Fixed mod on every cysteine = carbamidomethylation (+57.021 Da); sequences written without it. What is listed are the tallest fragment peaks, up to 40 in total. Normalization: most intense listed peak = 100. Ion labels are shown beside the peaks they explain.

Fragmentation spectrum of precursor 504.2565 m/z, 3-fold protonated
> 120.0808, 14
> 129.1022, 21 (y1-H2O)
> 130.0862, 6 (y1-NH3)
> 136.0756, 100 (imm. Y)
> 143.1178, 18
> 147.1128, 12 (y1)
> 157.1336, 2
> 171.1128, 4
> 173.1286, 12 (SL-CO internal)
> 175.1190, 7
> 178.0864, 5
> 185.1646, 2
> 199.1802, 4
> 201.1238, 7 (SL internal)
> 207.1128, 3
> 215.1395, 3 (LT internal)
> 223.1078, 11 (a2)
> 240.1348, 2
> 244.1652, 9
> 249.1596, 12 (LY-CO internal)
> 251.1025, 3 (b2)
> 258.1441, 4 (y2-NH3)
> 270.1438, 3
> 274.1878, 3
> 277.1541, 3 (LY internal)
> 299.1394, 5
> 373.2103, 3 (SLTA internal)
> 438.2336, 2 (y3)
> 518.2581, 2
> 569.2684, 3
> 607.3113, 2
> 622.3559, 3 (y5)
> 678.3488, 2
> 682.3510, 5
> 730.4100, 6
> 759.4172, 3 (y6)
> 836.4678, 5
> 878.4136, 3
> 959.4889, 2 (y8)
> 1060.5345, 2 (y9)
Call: YSSLTAEHALYQK
Match probability: 0.99
Runners-up: none
PTMs: none; Molecular formula: C68H103N17O22; Bond coverage: 7 of 12; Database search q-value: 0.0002; Measured neutral mass: 1509.748 Da; Order taken from the database: Y1-S2, S3-L4, A6-E7, A9-L10, Y11-Q12

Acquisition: Proteolysis: trypsin. Data were collected with HCD fragmentation on Q Exactive HF.